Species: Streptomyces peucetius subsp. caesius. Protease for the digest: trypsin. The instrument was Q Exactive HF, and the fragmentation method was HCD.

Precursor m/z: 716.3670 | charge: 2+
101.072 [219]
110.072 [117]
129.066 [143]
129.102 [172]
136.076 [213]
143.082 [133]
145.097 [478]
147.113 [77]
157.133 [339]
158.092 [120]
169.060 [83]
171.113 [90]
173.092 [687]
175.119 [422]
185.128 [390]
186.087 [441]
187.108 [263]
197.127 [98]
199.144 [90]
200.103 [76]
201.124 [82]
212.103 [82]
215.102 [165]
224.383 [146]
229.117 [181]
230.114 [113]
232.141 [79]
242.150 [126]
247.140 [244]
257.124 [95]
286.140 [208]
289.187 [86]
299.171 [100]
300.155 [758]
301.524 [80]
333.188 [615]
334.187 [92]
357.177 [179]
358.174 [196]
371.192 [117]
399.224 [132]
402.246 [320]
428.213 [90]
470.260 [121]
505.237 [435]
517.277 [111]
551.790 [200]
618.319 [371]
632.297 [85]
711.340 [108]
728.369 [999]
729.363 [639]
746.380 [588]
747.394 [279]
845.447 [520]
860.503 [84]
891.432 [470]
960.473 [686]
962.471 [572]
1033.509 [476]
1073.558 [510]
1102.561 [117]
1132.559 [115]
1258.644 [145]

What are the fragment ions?
Q immonium 101.072 | Y immonium 136.076 | a2 157.133 | y1-NH3 158.092 | y1 175.119 | b2 185.128 | int(VAA) 242.150 | int(DVA) 286.140 | b3 300.155 | int(DVAA) 357.177 | b4 399.224 | y3 402.246 | b5 470.260 | y4 517.277 | y6-NH3 711.340 | y6 728.369 | y7 891.432 | y8 962.471 | y9 1033.509

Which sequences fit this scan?
1. ALDVAAYPNDVQR (confidence 99%)